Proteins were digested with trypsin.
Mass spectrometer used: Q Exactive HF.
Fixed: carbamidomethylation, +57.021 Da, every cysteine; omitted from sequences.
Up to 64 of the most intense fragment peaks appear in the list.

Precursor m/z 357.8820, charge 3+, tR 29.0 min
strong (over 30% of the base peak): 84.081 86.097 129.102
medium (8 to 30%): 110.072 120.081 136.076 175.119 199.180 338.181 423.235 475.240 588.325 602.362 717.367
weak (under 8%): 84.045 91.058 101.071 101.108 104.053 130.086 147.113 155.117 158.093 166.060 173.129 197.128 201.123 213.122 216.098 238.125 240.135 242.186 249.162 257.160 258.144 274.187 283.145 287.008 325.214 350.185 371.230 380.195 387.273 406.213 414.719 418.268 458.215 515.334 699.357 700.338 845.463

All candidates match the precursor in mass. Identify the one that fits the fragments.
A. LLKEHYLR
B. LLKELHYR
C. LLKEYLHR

Best fit: B
Tally of matched b and y ions: 5 for A, 8 for B and 5 for C.

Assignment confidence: confident
Identified fragments: y(1) +R at 175.119, y(2) +Y at 338.181, y(3) +H at 475.240, y(3)(2+) at 238.125, y(4) +L at 588.325, y(5) +E at 717.367, y(6) +K at 845.463, y(6)(2+) at 423.235, y(1)-NH3 at 158.093, y(3)-NH3 at 458.215, y(5)-H2O at 699.357, y(5)-NH3 at 700.338, y(5)-H2O(2+) at 350.185, y(6)-NH3(2+) at 414.719, a(2) at 199.180, internal KE-H2O at 240.135, internal LK at 242.186, internal KE at 258.144, internal LKE at 371.230, internal ELH at 380.195, Imm-E-H2O at 84.045, Imm-K-NH3 at 84.081, Imm-L/I at 86.097, Imm-K at 101.108, Imm-H at 110.072, Imm-Y at 136.076